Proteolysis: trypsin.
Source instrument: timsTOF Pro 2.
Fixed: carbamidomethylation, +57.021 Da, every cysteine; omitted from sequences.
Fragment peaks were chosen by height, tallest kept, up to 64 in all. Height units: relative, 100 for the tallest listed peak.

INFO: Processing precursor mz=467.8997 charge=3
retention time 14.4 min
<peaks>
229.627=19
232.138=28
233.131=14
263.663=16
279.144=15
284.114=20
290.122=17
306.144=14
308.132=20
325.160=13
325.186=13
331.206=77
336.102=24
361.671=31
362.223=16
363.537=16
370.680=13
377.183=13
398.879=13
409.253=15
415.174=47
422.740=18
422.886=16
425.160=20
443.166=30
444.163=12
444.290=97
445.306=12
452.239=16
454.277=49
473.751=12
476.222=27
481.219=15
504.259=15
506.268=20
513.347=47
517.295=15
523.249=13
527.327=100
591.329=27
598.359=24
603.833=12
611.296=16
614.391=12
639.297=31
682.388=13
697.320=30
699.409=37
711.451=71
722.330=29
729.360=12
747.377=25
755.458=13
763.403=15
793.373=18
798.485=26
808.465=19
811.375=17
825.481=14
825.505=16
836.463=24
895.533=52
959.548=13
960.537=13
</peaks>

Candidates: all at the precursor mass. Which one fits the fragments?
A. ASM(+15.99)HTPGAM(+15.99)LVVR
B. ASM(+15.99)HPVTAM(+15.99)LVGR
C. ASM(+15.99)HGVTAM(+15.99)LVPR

B
Matching b and y ions: 2 for A, 10 for B and 2 for C.

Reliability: almost certain, 99%
Explained peaks: y2 +GR at 232.138 | y3 +V at 331.206 | y4 +L at 444.290 | y5 +M(+15.99) at 591.329 | y7 +TA at 763.403 | y9 +PV at 959.548 | b4 at 443.166 | b6 +PV at 639.297 | b7^2 +T at 370.680 | b8 +A at 811.375 | y5-CH4SO at 527.327 | y7-CH4SO at 699.409 | y8-CH4SO at 798.485 | y8-H2O^2 at 422.740 | y9-CH4SO at 895.533 | b4-H2O at 425.160 | b5-CH4SO at 476.222 | b7-H2O at 722.330 | b7-H2O^2 at 361.671 | b8-CH4SO at 747.377 | b8-H2O at 793.373 | a4 at 415.174 | a6 at 611.296 | internal M(+15.99)HPV at 481.219